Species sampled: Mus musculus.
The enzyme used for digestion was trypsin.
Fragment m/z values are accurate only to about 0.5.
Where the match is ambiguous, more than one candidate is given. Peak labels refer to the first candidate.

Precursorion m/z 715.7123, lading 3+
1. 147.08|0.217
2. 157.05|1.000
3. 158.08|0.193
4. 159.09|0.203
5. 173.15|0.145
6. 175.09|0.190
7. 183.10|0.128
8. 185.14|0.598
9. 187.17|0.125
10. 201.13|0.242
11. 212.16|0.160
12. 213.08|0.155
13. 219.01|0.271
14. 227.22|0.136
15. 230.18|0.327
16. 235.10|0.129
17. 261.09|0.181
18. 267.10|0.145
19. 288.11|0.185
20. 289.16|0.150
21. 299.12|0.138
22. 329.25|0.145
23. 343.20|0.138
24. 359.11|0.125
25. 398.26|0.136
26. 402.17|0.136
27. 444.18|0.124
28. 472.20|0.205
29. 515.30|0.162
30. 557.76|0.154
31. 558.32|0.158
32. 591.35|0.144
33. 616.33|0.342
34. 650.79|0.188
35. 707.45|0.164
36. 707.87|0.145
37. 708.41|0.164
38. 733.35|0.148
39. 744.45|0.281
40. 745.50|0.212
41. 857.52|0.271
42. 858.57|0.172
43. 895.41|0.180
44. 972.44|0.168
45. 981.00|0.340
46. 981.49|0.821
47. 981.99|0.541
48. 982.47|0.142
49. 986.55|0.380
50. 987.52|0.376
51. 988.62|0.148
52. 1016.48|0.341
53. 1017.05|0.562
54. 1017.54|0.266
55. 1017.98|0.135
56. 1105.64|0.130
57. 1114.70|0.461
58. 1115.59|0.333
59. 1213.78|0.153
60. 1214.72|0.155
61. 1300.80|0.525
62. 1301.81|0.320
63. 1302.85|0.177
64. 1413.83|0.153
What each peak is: a(2) or y(1)-H2O = 157.05, y(1) = 175.09, b(2) = 185.14, y(2) = 289.16, y(3) = 402.17, a(5) = 444.18, b(5) = 472.20, y(4) = 515.30, y(9)^2+ = 558.32, y(5) = 616.33, y(11)^2+ = 650.79, y(12)^2+ = 707.45, y(6) = 744.45, y(7) = 857.52, y(7) 13C = 858.57, y(15)^2+ = 895.41, y(17)^2+ = 981.49, y(8) = 986.55, y(18)^2+ = 1016.48, y(9) = 1114.70, y(9) 13C = 1115.59, y(10) = 1213.78, y(11) = 1300.80, y(11) 13C = 1301.81, y(12) = 1413.83
Sequence: LAGDDMEISVKELQTILNR (confidence 99%)
Precursor mass error: +0.2 ppm
Intensity explained: 50%
Cleavages seen: 16 of 18
From protein: Calpain-1 catalytic subunit (Capn1, O35350)
Species: Mus musculus
Observed mass: 2144.115 Da